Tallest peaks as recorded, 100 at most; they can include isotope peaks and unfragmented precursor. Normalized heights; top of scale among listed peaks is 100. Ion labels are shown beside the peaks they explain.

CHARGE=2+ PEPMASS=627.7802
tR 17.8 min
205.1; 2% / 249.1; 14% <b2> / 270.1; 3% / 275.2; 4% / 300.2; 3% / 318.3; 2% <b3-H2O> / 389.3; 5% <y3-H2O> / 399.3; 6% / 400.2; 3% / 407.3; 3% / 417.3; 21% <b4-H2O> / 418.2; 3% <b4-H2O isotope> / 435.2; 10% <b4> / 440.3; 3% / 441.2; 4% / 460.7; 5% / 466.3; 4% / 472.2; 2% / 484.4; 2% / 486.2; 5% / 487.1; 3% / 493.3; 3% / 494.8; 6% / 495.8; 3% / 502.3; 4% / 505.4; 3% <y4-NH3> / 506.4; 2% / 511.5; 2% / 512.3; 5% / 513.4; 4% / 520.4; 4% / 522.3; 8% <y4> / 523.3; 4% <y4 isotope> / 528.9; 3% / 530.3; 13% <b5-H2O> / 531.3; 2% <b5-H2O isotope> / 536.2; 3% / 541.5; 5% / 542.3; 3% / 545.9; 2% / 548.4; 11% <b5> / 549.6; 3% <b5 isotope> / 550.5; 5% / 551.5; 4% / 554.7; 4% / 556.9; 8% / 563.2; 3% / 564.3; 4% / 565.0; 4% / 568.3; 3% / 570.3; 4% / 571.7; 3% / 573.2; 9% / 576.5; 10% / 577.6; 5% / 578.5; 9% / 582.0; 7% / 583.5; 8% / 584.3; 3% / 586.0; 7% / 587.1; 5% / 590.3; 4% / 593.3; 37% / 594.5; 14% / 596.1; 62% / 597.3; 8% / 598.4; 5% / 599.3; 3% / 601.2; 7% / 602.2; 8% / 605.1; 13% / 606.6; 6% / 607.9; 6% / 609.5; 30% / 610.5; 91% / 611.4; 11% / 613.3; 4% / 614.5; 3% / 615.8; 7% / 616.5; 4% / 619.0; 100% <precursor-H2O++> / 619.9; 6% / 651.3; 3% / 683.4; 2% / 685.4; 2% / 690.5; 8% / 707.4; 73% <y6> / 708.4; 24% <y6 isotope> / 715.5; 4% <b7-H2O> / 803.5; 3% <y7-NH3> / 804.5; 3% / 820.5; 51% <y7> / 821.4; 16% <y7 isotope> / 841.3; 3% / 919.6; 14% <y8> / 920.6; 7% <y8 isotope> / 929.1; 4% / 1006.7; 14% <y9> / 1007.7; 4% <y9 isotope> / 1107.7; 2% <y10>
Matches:
- M(ox)TSVIGQDNHH (99%)
Modified residues: oxidation on M1
Error: -0.0 ppm
Explained intensity: 42%
Cleavages seen: 6 of 10
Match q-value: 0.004
Neutral mass: 1253.546 Da
Peptide ends: one end was not made by the enzyme

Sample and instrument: Organism of origin: Clostridioides difficile 050-P50-2011. Experimental condition: material: cells (cytoplasmic proteome); genotype: wild type; treatment: high iron; dose: 15 µM iron; time: exponential growth phase; medium: Clostridium difficile minimal medium (CDMM). The protease used was trypsin. For these measurements the instrument was LTQ Orbitrap Elite and fragmentation was done by CID. Low-resolution MS/MS; allow 0.5 m/z on fragment masses.